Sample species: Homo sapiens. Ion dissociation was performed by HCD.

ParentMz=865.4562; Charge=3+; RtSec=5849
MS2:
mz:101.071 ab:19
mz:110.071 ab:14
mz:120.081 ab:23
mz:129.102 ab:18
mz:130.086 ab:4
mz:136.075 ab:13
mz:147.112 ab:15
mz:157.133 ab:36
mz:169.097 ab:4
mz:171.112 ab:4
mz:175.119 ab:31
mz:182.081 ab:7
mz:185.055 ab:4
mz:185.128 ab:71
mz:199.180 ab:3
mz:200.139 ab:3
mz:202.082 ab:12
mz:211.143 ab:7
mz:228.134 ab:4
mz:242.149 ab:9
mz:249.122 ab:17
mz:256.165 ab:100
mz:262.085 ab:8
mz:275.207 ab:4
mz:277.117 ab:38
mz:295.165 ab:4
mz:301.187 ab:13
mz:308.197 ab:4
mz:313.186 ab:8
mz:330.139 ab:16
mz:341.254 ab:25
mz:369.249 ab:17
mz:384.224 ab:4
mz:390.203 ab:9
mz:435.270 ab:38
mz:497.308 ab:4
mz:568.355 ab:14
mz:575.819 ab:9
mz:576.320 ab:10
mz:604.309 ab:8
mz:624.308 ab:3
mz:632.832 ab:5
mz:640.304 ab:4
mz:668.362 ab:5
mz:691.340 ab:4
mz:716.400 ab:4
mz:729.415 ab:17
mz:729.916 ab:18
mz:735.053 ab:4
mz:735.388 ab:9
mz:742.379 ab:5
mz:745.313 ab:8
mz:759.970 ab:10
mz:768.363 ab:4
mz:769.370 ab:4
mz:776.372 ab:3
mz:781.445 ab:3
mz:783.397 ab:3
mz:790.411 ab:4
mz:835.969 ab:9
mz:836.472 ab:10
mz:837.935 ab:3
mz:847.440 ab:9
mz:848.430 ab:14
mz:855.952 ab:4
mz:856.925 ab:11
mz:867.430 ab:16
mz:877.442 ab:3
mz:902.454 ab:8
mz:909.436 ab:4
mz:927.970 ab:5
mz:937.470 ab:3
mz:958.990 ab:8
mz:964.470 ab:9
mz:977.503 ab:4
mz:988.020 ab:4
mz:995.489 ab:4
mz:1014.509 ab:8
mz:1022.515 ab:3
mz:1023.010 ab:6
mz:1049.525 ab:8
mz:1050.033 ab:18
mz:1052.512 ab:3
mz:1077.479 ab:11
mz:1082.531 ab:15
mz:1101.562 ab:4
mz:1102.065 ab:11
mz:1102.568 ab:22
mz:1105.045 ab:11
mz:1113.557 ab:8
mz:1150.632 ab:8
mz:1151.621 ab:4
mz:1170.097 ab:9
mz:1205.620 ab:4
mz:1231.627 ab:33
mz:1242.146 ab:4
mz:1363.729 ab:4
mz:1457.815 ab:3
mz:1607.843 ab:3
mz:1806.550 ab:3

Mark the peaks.
101.071,imm(Q)
110.071,imm(H)
136.075,imm(Y)
157.133,a2
182.081,y1
185.128,b2
256.165,b3
295.165,y2
313.186,int ALQ
341.254,a4
369.249,b4
384.224,int AALQ
497.308,b5
604.309,y5
632.832,b13^2
691.340,y6
790.411,y7
877.442,y8
927.970,y18^2
964.470,y9
977.503,y19^2
1049.525,y21^2
1050.033,y21^2 isotope
1105.045,y22-17^2
1113.557,y22^2
1170.097,y23^2
1205.620,y24^2
1231.627,y12
1363.729,b14

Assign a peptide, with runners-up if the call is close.
1) LAALQGSVTSAHQVPAVSSVSHTALY | high

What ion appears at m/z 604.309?
mz=604.309; ion=y5; description=the last 5 residues (HTALY), charge 1+

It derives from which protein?
Bromodomain-containing protein 2 (BRD2, P25440), residues 202 to 227.

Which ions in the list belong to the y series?
y1, y2, y5, y6, y7, y8, y9, y12, y18, y19, y21, y22, y23 and y24.